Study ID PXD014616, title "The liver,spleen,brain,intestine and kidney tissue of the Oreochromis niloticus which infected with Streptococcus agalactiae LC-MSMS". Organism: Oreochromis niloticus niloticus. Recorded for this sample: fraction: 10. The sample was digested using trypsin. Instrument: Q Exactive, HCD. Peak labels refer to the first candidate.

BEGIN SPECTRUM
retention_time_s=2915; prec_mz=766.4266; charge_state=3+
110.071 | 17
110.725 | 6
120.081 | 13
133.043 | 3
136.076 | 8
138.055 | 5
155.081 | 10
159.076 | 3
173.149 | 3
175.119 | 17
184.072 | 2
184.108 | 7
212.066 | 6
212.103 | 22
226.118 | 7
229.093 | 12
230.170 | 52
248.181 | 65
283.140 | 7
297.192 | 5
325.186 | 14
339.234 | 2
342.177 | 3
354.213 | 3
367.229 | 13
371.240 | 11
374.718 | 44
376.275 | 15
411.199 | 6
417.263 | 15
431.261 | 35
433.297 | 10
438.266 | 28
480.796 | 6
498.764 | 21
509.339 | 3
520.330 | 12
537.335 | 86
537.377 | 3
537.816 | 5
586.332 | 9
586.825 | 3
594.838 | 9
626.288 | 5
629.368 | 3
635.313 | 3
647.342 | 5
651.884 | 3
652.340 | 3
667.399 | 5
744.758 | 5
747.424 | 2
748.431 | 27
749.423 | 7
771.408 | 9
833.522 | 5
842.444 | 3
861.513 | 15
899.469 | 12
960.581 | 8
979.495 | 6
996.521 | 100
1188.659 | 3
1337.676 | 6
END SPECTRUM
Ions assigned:
110.071  imm. H
155.081  internal PG
175.119  y1
184.108  internal PN-CO
212.103  internal PN
226.118  internal QP
229.093  internal NN
230.170  intact tag
283.140  internal PGAG
325.186  internal PNL
339.234  a1
342.177  internal NNL
354.213  y3-NH3
367.229  b1
371.240  y3
374.718  b5 2+
411.199  internal PGAGQ
431.261  b6 2+
438.266  b2
480.796  b7 2+
498.764  y10 2+
509.339  a3
537.335  b3
537.816  b8 2+
586.332  y5
594.838  b9 2+
652.340  internal PNLVNN
748.431  b5
771.408  y7
833.522  a6
842.444  y8
861.513  b6
899.469  y9
960.581  b7
979.495  y10-NH3
996.521  y10
1188.659  b9
Possible peptides:
  [+229.1629]-HAVPNLVNNLPGAGQSQPVR	very strong
Mods: a TMT 6/10/11-plex tag on the N-terminus; Formula: C97[13C]4H166N31[15N]O29; Error: -1.0 ppm; Bond coverage: 15 of 19; Organism: Oreochromis niloticus; Observed mass: 2296.258 Da; Stretches of unproven order: P4-N5, G14-Q15, S16-Q17, P18-V19